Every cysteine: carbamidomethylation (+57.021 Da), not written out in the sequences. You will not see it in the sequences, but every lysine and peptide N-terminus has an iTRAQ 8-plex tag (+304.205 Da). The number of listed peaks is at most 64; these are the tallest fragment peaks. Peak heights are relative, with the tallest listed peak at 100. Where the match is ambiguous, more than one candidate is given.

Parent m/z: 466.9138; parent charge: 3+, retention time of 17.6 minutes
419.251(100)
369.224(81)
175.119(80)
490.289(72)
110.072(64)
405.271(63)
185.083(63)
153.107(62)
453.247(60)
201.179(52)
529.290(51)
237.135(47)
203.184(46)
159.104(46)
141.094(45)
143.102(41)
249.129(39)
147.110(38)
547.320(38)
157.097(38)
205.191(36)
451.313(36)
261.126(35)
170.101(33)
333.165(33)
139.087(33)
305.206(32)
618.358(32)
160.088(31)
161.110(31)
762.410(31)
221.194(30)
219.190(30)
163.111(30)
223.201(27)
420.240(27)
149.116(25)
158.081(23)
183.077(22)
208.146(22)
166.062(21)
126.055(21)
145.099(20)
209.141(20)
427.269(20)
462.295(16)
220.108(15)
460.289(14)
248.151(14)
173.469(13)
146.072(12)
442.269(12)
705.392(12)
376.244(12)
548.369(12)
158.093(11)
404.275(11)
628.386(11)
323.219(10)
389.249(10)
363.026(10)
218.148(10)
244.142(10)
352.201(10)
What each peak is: 175.119 (y1), 389.249 (y3), 460.289 (y4), 547.320 (y5), 618.358 (y6), 705.392 (y7), 762.410 (y8), 419.251 (b1), 490.289 (b2), 158.093 (y1-NH3), 442.269 (y4-H2O), 462.295 (a2)
Hits:
1. NAM(+15.99)GSASATIR (99%)
Molecular formula: C49[13C]7H99N18[15N]O20S; Matched intensity: 21%; Bond coverage: 9 of 10; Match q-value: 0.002

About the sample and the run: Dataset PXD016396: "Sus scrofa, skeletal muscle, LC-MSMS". The material is from Sus scrofa domesticus. Conditions of this sample: run type: fraction series; strain: Duroc x Landrace x Large White crossbred; material: longissimus dorsi skeletal muscle; multiplexed diets: control (1.31% lysine), lysine deficiency (0.83% lysine), lysine rescue, pooled reference; fraction: 12. The enzyme used for digestion was trypsin. The mass spectrometer used was Orbitrap Fusion, with HCD as the fragmentation method.